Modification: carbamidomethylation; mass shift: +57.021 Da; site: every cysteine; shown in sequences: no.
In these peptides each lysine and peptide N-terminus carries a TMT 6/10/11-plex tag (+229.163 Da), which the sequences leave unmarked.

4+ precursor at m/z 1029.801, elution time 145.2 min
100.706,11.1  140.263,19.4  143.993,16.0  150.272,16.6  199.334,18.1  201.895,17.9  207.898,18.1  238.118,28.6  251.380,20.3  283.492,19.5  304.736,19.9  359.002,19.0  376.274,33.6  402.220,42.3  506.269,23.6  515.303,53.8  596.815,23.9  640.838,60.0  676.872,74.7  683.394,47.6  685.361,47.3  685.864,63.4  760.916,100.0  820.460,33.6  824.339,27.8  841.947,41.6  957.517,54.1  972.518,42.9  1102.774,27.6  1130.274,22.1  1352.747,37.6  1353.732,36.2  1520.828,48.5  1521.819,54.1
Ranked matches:
#1 GDIPASTTGPTAAAQIISAAGDTLSVPAPAVQHEESVK (possible, 60%)
#2 none of these (possible, 40%)
Peak identities:
100.706,11.1(?)  140.263,19.4(?)  143.993,16.0(?)  150.272,16.6(?)  199.334,18.1(?)  201.895,17.9(?)  207.898,18.1(?)  238.118,28.6(?)  251.380,20.3(?)  283.492,19.5(?)  304.736,19.9(?)  359.002,19.0(?)  376.274,33.6(y1)  402.220,42.3(b2)  506.269,23.6(?)  515.303,53.8(b3)  596.815,23.9(?)  640.838,60.0(?)  676.872,74.7(y10++)  683.394,47.6(b5)  685.361,47.3(?)  685.864,63.4(?)  760.916,100.0(y12++)  820.460,33.6(y5)  824.339,27.8(?)  841.947,41.6(?)  957.517,54.1(y6)  972.518,42.9(b8)  1102.774,27.6(?)  1130.274,22.1(?)  1352.747,37.6(y10)  1353.732,36.2(?)  1520.828,48.5(y12)  1521.819,54.1(y12 M+1)

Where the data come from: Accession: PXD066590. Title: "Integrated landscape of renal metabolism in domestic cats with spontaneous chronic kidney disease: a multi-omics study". Species of origin: Felis catus. Conditions of this sample: material: kidney cortex. The peptides come from proteins digested with trypsin. Spectra were acquired on Orbitrap Fusion Lumos.